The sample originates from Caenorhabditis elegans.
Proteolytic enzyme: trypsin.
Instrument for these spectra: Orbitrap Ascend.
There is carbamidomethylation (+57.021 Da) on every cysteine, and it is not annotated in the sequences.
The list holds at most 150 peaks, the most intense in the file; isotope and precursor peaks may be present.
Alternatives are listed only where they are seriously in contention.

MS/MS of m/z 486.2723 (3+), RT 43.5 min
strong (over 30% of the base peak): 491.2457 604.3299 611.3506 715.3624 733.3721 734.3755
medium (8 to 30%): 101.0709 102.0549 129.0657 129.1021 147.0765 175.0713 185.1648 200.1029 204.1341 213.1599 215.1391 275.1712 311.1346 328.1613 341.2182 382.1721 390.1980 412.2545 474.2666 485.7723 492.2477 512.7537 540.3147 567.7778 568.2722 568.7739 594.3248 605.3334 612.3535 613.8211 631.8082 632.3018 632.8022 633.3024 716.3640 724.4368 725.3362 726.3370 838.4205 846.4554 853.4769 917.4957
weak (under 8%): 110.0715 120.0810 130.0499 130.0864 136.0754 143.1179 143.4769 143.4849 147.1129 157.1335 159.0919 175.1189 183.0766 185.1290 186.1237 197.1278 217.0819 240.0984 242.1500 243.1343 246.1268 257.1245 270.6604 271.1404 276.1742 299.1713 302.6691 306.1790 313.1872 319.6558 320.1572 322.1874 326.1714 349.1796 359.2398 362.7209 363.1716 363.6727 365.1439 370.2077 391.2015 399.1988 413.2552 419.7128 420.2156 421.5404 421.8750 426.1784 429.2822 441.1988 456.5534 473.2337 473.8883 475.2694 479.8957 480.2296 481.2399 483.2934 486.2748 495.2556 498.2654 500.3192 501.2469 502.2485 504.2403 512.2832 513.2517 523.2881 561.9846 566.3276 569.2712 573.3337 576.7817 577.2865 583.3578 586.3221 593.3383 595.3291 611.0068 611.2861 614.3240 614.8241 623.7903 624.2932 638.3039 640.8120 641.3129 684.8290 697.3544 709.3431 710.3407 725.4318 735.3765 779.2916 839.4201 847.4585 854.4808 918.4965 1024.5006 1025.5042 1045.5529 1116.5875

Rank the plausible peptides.
VLQAQALELTDAGK (0.99)

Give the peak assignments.
101.0709 -> Q immonium, 102.0549 -> E immonium, 129.0657 -> int. AG, 129.1021 -> y1-H2O, 130.0864 -> y1-NH3, 147.1129 -> y1, 157.1335 -> int. AL-CO, 185.1290 -> int. AL, 185.1648 -> a2, 186.1237 -> y2-H2O, 197.1278 -> int. LT-H2O, 200.1029 -> int. QA, 204.1341 -> y2, 213.1599 -> b2, 215.1391 -> int. LT, 217.0819 -> int. TD, 242.1500 -> int. LQ, 243.1343 -> int. LE, 246.1268 -> y5++, 271.1404 -> int. AQA, 275.1712 -> y3, 276.1742 -> y3 isotope, 302.6691 -> y6++, 313.1872 -> int. LQA, 328.1613 -> int. QAQ, 341.2182 -> b3, 390.1980 -> y4, 391.2015 -> y4 isotope, 399.1988 -> int. QAQA, 412.2545 -> b4, 413.2552 -> b4 isotope, 473.2337 -> y5-H2O, 486.2748 -> prec+++, 491.2457 -> y5, 492.2477 -> y5 isotope, 540.3147 -> b5, 583.3578 -> a6, 586.3221 -> y6-H2O, 593.3383 -> b6-H2O, 594.3248 -> b6-NH3, 595.3291 -> b6-NH3 isotope, 604.3299 -> y6, 605.3334 -> y6 isotope, 611.3506 -> b6, 612.3535 -> b6 isotope, 613.8211 -> y12-H2O++, 614.3240 -> y12-H2O++ isotope, 614.8241 -> y12-H2O++ 2nd isotope, 715.3624 -> y7-H2O, 716.3640 -> y7-H2O isotope, 724.4368 -> b7, 733.3721 -> y7, 734.3755 -> y7 isotope, 735.3765 -> y7 2nd isotope, 846.4554 -> y8, 847.4585 -> y8 isotope, 853.4769 -> b8, 854.4808 -> b8 isotope, 917.4957 -> y9, 918.4965 -> y9 isotope, 1045.5529 -> y10, 1116.5875 -> y11

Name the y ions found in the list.
y1, y2, y3, y4, y5, y6, y7, y8, y9, y10 and y11.